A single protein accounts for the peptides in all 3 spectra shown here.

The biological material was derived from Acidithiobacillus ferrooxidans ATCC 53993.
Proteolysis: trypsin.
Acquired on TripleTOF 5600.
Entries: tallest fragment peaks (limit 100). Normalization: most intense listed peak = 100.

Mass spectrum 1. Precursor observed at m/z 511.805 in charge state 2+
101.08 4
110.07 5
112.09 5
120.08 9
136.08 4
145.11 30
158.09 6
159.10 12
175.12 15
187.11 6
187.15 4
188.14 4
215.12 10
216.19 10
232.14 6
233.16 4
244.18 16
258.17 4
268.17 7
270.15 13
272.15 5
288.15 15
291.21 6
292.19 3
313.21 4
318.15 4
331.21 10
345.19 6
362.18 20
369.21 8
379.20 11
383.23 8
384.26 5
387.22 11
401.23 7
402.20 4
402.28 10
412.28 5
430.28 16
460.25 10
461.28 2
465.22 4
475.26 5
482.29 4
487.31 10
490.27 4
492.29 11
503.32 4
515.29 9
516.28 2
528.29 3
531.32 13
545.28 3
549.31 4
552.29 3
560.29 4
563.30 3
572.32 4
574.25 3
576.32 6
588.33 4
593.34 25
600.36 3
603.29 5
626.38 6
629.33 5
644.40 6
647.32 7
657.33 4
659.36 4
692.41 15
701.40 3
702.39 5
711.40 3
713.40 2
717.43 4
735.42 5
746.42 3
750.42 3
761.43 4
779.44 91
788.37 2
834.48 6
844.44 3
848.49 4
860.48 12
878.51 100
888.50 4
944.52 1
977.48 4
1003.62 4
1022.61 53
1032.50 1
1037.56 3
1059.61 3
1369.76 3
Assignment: [iTRAQ4plex]-VSVTIFGR - 99%
Fragment assignments: 175.12 y1, 232.14 y2, 379.20 y3, 492.29 y4, 593.34 y5, 692.41 y6, 779.44 y7, 244.18 b1, 331.21 b2, 430.28 b3, 531.32 b4, 644.40 b5, 848.49 b7, 158.09 y1-NH3, 362.18 y3-NH3, 475.26 y4-NH3, 576.32 y5-NH3, 761.43 y7-H2O, 216.19 a1, 402.28 a3, 1022.61 precursor, 270.15 internal-SVT-H2O, 288.15 internal-SVT, 461.28 internal-VTIF, 120.08 Imm-F, 145.11 tag ion

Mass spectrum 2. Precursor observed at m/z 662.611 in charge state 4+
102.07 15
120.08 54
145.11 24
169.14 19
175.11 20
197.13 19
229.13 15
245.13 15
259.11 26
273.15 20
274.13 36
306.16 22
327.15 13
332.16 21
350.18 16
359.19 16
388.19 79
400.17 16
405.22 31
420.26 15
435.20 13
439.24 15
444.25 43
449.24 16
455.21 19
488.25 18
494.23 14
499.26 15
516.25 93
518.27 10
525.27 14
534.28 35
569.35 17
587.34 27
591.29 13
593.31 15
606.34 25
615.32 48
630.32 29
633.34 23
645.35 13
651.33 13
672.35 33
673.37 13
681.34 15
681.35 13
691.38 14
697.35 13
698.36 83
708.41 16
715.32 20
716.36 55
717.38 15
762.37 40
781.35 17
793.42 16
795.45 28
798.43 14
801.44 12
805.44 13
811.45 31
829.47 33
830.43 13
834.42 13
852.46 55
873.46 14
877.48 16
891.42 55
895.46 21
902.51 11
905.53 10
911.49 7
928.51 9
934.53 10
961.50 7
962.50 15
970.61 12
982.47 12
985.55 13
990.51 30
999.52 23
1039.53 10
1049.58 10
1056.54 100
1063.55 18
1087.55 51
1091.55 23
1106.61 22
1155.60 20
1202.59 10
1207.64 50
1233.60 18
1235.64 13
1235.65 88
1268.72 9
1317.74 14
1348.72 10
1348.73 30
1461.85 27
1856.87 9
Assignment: [iTRAQ4plex]-EGLADK[iTRAQ4plex]FGEILVPVEEVVEMR - 99%
Fragment assignments: 306.16 y2, 435.20 y3, 534.28 y4, 633.34 y5, 762.37 y6, 891.42 y7, 990.51 y8, 1087.55 y9, 873.46 y15^2, 673.37 y16^3, 444.25 b3, 630.32 b5, 902.51 b6, 1049.58 b7, 1106.61 b8, 1235.65 b9, 1348.73 b10, 1461.85 b11, 829.47 b13^2, 516.25 y4-H2O, 934.53 b15-H2O^2, 999.52 b16-NH3^2, 455.21 internal-PVEE, 606.34 internal-ADK[iTRAQ4plex]F, 120.08 Imm-F

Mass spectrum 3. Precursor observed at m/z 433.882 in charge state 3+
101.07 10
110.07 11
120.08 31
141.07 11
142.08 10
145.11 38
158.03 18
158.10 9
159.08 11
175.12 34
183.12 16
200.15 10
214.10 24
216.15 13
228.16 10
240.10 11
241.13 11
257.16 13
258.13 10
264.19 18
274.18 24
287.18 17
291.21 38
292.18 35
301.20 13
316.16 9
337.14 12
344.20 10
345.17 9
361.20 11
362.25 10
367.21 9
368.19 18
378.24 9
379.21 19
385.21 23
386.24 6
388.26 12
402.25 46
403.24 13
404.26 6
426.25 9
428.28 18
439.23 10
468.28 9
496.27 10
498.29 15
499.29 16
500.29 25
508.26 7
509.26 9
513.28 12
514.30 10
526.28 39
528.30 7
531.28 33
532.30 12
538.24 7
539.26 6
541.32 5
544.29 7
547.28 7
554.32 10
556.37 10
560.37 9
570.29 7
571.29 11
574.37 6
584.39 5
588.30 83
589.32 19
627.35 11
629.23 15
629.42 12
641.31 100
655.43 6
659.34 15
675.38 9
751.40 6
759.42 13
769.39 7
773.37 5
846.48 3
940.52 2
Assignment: [iTRAQ4plex]-FSFDAGEQVR - 99%
Fragment assignments: 175.12 y1, 274.18 y2, 402.25 y3, 531.28 y4, 588.30 y5, 659.34 y6, 292.18 b1, 379.21 b2, 526.28 b3, 641.31 b4, 257.16 y2-NH3, 385.21 y3-NH3, 513.28 y4-H2O, 570.29 y5-H2O, 571.29 y5-NH3, 361.20 b2-H2O, 508.26 b3-H2O, 264.19 a1, 498.29 a3, 120.08 Imm-F, 145.11 tag ion

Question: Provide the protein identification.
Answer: Transcription termination/antitermination protein NusG (nusG, A0A2W1KJN1).

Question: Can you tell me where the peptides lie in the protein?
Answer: EGLADKFGEILVPVEEVVEMR (29-49), FSFDAGEQVR (122-131), VSVTIFGR (156-163).

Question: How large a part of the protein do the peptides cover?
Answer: Of the 177 residues in the protein, the peptides cover 39, or 22%.